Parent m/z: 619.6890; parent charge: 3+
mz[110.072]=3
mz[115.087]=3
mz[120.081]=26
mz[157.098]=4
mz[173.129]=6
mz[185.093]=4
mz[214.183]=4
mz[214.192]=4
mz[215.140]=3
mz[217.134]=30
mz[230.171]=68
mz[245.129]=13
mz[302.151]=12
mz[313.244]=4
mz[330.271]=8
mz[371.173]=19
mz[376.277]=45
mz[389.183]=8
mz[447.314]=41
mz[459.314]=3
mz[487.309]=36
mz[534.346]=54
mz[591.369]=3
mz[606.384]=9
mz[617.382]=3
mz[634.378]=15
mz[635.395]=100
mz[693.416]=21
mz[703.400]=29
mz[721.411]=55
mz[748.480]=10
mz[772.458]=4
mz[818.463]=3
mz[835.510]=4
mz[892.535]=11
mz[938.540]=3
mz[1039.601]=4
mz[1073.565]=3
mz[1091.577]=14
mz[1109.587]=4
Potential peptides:
  K[+229.1629]EFSPFGSITSAK[+229.1629] (prob. 0.98)
Precursor error: +0.1 ppm
Share of listed intensity explained: 92%
Bond coverage: 11 of 12
Taxon: Homo sapiens
Order not shown by the fragments: K1-E2
Peak identities: [(120.08, "imm(F)"), (157.10, "internal-SP-CO"), (185.09, "internal-SP"), (215.14, "internal-IT"), (217.13, "internal-PF-CO"), (230.17, "cleaved tag"), (245.13, "internal-PF"), (302.15, "internal-PFG"), (330.27, "a1"), (376.28, "y1"), (389.18, "internal-SPFG"), (447.31, "y2"), (459.31, "a2"), (487.31, "b2"), (534.35, "y3"), (606.38, "a3"), (617.38, "y4-H2O"), (634.38, "b3"), (635.40, "y4"), (693.42, "a4"), (703.40, "b4-H2O"), (721.41, "b4"), (748.48, "y5"), (818.46, "b5"), (835.51, "y6"), (892.54, "y7"), (1039.60, "y8"), (1091.58, "b8-H2O"), (1109.59, "b8")]

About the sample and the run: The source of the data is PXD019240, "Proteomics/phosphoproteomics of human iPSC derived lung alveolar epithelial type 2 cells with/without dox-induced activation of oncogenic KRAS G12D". Organism(s): Homo sapiens. The sample: strain: iPSC line with NKX2-1 GFP and SFTPC tdTomato reporters; material: iPSC-derived alveolar epithelial type 2 cells; genotype: doxycycline-inducible KRAS G12D in AAVS1; extract: whole proteome; tmt mix: doxycycline vs vehicle. Proteins were subjected to digestion with trypsin. The measurements were made on Q Exactive HF-X. Fragments with a clear isotope pattern were recalculated as singly charged ions.